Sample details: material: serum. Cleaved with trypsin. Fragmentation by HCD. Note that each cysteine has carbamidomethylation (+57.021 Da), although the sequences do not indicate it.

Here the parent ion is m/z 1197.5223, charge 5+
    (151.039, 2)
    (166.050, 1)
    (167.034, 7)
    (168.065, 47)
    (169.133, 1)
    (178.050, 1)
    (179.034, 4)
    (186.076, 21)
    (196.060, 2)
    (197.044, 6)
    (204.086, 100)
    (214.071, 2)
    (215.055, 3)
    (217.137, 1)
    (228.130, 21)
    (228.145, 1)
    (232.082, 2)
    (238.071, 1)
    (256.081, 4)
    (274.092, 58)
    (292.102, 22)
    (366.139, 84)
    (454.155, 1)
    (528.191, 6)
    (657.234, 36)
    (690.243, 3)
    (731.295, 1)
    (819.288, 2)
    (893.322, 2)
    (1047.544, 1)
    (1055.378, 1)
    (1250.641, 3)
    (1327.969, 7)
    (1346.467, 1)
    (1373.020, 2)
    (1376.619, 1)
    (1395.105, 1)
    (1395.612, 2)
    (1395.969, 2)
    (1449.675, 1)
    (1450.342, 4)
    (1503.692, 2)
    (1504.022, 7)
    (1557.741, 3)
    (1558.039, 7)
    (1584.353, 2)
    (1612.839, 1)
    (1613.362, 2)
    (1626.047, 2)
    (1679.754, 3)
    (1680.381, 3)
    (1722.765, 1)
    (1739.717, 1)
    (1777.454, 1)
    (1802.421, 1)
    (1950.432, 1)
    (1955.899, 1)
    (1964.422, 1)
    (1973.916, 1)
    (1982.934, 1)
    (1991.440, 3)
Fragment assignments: none made
Peptide: none found
Precursor neutral mass: 5982.575 Da